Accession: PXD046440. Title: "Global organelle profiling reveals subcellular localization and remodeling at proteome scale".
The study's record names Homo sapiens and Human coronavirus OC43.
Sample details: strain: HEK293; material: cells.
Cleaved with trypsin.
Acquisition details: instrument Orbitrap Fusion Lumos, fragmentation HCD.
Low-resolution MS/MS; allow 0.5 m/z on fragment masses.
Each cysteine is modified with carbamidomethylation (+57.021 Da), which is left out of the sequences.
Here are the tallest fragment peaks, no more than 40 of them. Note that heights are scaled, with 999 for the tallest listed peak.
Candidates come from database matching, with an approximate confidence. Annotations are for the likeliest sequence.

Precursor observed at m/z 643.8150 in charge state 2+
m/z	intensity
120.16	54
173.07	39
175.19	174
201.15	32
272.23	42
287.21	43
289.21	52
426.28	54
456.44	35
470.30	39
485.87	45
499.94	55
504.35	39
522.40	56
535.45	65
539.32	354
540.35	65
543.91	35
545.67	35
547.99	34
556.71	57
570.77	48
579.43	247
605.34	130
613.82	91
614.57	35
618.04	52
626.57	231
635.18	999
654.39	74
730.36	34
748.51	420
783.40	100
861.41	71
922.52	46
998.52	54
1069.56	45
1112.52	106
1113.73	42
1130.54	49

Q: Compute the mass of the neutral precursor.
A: Neutral mass = 2 × (m/z − 1.00728) = 1285.615 Da.

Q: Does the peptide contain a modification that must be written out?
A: No modifications to list.

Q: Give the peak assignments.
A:
635.18 → parent-H2O++
748.51 → b_6
539.32 → y_4
579.43 → y_9++
175.19 → y_1
605.34 → a_5
1112.52 → b_9
783.40 → y_6
654.39 → y_5
861.41 → b_7
540.35 → y_4 isotope
522.40 → y_4-NH3
120.16 → imm F
998.52 → b_8
426.28 → y_3
289.21 → y_2
922.52 → y_7-NH3
1069.56 → y_8-NH3
272.23 → y_2-NH3
504.35 → b_4
470.30 → y_7++
173.07 → a_2
543.91 → y_8++
730.36 → b_6-H2O
201.15 → b_2

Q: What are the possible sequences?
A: EAFREDLHNR [confident, 99%]

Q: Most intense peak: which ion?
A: Peak m/z 635.18 -> parent-H2O++: the whole peptide after loss of water.

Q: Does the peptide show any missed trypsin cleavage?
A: Missed after R4; count 1.